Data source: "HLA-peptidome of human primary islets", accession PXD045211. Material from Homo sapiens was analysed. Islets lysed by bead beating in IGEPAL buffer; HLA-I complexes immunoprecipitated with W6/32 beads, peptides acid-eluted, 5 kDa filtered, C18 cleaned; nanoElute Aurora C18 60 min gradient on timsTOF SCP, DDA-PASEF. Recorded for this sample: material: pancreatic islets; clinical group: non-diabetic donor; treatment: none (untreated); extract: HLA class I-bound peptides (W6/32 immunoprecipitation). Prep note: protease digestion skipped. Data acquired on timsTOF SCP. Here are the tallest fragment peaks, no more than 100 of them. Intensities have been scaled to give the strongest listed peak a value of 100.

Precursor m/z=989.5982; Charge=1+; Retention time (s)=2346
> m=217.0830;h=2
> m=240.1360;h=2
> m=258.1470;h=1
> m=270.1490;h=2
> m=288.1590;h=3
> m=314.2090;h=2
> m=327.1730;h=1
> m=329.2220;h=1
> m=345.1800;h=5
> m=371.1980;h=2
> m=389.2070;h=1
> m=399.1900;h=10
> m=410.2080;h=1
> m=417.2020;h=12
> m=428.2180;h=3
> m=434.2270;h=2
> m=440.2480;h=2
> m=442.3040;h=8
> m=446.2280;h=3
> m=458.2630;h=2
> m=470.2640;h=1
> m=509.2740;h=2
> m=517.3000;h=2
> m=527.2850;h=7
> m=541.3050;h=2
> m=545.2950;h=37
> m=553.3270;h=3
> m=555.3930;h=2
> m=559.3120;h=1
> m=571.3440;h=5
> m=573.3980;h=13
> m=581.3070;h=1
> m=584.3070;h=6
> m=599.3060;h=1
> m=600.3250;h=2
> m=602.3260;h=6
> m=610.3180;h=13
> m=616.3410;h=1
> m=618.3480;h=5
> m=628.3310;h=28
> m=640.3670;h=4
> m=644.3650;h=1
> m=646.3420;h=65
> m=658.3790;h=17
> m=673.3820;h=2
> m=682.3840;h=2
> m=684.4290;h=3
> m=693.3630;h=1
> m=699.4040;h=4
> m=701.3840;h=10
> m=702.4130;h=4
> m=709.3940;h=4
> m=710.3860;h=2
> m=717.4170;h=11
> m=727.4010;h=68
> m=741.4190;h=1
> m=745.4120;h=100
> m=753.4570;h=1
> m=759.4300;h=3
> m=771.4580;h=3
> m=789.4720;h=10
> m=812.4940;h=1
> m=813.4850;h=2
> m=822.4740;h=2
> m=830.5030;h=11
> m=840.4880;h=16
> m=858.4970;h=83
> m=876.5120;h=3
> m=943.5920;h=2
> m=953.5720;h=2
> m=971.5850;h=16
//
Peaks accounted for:
y5 573.3980
y7 +SE 789.4720
b3 +SLS 288.1590
b4 +E 417.2020
b5 +K 545.2950
b6 +T 646.3420
b7 +V 745.4120
b8 +L 858.4970
y5-H2O 555.3930
y6-H2O 684.4290
y7-H2O 771.4580
b4-H2O 399.1900
b5-H2O 527.2850
b6-H2O 628.3310
b7-H2O 727.4010
b8-H2O 840.4880
a4 389.2070
a5 517.3000
a6 618.3480
a7 717.4170
a8 830.5030
precursor-H2O 971.5850
int SE 217.0830
int EK-H2O 240.1360
int EK 258.1470
int TVL 314.2090
int SEK-H2O 327.1730
int KTV 329.2220
int SEK 345.1800
int KTVL 442.3040
int SEKT 446.2280
int LSEK 458.2630
Assignment: SLSEKTVLL
Probability: 99%
Not ruled out: none in contention
Matched intensity: 81%; Cleavages seen: 7 of 8; From protein: CD59 glycoprotein (CD59, P13987); Residues: 106-114; Measured neutral mass: 988.591 Da